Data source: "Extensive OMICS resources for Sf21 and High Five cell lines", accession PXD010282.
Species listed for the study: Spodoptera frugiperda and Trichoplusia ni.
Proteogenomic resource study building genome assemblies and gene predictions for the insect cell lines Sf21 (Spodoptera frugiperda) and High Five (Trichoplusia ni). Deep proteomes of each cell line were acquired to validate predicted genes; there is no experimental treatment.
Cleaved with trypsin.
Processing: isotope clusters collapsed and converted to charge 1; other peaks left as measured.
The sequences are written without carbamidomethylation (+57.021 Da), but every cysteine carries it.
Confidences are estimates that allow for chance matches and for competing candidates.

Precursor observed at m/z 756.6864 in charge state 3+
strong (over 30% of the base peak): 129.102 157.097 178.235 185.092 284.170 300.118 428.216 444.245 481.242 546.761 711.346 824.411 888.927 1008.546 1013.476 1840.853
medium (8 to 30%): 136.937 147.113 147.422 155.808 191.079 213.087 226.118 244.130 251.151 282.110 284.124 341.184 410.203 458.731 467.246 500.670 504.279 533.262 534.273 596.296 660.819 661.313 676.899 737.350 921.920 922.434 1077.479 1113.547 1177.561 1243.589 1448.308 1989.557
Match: SPDKPADLHMVEIM[Oxidation]EM[Oxidation]QHK (99%)
Modified residues: oxidation on M14 and oxidation on M16
Molecular formula: C95H154N26O32S3
Calculated monoisotopic mass: 2267.0385 Da
Precursor error: -0.5 ppm
Intensity explained: 60%
Bonds covered: 11 of 18
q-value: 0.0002
From protein: T-complex protein 1 subunit zeta (LOC113496326, A0A7E5VT10)
Protein positions: 181-199
Organism: Trichoplusia ni
Stretches of unproven order: S1-P2, P5-A6, D7-L8, I13-Q17
What each peak is:
- y1+, 147.113
- y2+, 284.170
- y8+, 1077.479
- y15+, 1840.853
- b2+, 185.092
- b3+, 300.118
- b4+, 428.216
- b6+, 596.296
- b8+, 824.411
- b9++, 481.242
- b10++, 546.761
- b12++, 660.819
- y1-H2O+, 129.102
- y8-CH4SO+, 1013.476
- y10-CH4SO+, 1243.589
- b3-H2O+, 282.110
- b4-H2O+, 410.203
- a2+, 157.097
- internal PD, 213.087
- internal DK, 244.130
- internal LH, 251.151
- internal PAD, 284.124
- internal PDK, 341.184